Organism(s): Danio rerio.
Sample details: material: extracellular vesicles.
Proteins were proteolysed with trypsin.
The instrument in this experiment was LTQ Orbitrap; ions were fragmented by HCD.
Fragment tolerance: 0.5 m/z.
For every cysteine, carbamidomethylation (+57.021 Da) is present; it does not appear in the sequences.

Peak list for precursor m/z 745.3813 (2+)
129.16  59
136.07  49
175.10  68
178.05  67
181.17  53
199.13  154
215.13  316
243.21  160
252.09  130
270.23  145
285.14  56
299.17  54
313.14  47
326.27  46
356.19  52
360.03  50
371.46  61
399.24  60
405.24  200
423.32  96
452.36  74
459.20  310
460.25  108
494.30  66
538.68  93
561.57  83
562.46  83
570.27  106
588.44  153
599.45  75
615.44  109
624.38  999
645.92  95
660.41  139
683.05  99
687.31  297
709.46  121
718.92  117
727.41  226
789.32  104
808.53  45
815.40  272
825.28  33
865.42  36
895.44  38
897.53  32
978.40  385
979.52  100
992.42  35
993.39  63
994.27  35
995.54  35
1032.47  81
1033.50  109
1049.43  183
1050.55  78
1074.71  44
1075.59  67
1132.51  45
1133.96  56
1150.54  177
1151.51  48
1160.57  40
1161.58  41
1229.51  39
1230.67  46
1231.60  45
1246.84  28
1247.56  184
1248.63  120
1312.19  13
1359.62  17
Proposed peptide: ELPTAYQVEPNTK
Assignment confidence: 0.99
Monoisotopic mass: 1488.7460 Da | Bonds covered: 8 of 12 | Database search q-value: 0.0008 | Species: Danio rerio | Precursor neutral mass: 1488.748 Da
Explained peaks: 624.38 y11²⁺, 978.40 y8, 215.13 a2, 459.20 y4, 687.31 y6, 815.40 y7, 1247.56 y11, 1049.43 y9, 1150.54 y10, 243.21 b2, 588.44 y5, 1248.63 y11 M+1, 615.44 y11-H2O²⁺, 460.25 y4 M+1, 570.27 y5-H2O, 979.52 y8 M+1, 423.32 b4-H2O, 1032.47 y9-NH3, 1050.55 y9 M+1, 494.30 b5-H2O, 136.07 immonium Y, 1151.51 y10 M+1, 1132.51 y10-H2O, 1229.51 y11-H2O